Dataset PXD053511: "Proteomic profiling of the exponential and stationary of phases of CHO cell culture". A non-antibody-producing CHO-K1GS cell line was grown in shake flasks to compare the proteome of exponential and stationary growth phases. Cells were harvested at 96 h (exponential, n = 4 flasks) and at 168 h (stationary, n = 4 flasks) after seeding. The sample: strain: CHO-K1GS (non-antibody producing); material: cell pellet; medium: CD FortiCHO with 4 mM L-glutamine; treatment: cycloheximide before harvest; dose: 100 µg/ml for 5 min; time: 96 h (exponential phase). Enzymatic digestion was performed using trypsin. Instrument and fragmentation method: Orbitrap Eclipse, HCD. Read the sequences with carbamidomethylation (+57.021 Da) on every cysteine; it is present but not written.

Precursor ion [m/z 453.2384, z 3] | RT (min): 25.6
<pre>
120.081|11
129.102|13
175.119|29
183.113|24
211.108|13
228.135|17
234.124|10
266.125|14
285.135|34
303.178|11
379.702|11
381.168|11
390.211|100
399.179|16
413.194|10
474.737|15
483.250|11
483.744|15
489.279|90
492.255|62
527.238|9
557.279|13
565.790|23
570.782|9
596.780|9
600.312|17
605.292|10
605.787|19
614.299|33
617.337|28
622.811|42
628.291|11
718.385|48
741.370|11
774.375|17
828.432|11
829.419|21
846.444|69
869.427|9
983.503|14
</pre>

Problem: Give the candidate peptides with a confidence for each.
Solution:
- LNFHQTQVSQR (very high)

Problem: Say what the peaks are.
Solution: 175.119 (y1) | 303.178 (y2) | 390.211 (y3) | 489.279 (y4) | 617.337 (y5) | 718.385 (y6) | 846.444 (y7) | 983.503 (y8) | 492.255 (y8^2) | 565.790 (y9^2) | 622.811 (y10^2) | 228.135 (b2) | 741.370 (b6) | 869.427 (b7) | 600.312 (y5-NH3) | 828.432 (y7-H2O) | 829.419 (y7-NH3) | 483.250 (y8-H2O^2) | 483.744 (y8-NH3^2) | 557.279 (y9-NH3^2) | 614.299 (y10-NH3^2) | 211.108 (b2-NH3) | 266.125 (int(HQ)) | 285.135 (int(FH)) | 399.179 (int(NFH)) | 413.194 (int(FHQ)) | 527.238 (int(NFHQ)) | 120.081 (imm F)

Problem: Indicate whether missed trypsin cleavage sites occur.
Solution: Zero.